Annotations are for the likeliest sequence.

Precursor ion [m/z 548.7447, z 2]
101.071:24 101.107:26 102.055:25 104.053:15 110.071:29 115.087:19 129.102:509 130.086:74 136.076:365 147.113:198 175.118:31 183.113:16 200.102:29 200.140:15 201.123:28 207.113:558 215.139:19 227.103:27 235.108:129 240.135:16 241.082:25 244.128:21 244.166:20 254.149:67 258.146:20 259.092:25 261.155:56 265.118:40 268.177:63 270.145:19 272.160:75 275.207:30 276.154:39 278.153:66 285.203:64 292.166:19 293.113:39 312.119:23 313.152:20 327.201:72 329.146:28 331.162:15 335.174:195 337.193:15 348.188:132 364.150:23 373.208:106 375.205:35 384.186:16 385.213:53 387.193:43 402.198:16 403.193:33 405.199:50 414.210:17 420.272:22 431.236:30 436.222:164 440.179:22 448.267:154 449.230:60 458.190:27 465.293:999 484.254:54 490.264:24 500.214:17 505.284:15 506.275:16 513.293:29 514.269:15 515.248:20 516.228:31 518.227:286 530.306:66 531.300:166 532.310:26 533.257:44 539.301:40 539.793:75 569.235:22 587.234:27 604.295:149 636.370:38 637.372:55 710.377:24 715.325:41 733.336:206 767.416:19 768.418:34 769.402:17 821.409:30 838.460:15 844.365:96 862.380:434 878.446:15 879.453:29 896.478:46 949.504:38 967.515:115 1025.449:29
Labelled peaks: 147.113 = y1 +K; 276.154 = y2 +E; 405.199 = y3 +E; 533.257 = y4 +Q; 604.295 = y5 +A; 733.336 = y6 +E; 862.380 = y7 +E; 1025.449 = y8 +Y; 235.108 = b2 +AY; 364.150 = b3 +E; 129.102 = y1-H2O; 130.086 = y1-NH3; 258.146 = y2-H2O; 515.248 = y4-H2O; 516.228 = y4-NH3; 715.325 = y6-H2O; 844.365 = y7-H2O; 207.113 = a2; 329.146 = int(EAQ); 458.190 = int(EEAQ); 101.071 = immonium Q; 101.107 = immonium K; 102.055 = immonium E; 136.076 = immonium Y
Top candidate: AYEEAQEEK, 99%
Modifications: none | Calculated mass: 1095.4720 Da | Mass error: +2.6 ppm | Intensity explained: 41% | Bonds covered: 8 of 8 | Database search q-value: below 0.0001 | From protein: Peptidase M60 domain-containing protein (Amuc_1514, B2ULE8) | Taxon: Akkermansia muciniphila | Observed mass: 1095.475 Da

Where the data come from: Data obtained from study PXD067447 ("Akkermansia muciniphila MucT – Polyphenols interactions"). Sample origin: Akkermansia muciniphila ATCC BAA-835. The sample: strain: MucT (ATCC BAA-835); material: cells; medium: basal medium; treatment: vehicle control; time: 21 h. Proteolytic enzyme: trypsin. Data were collected with HCD fragmentation on Orbitrap Exploris 480.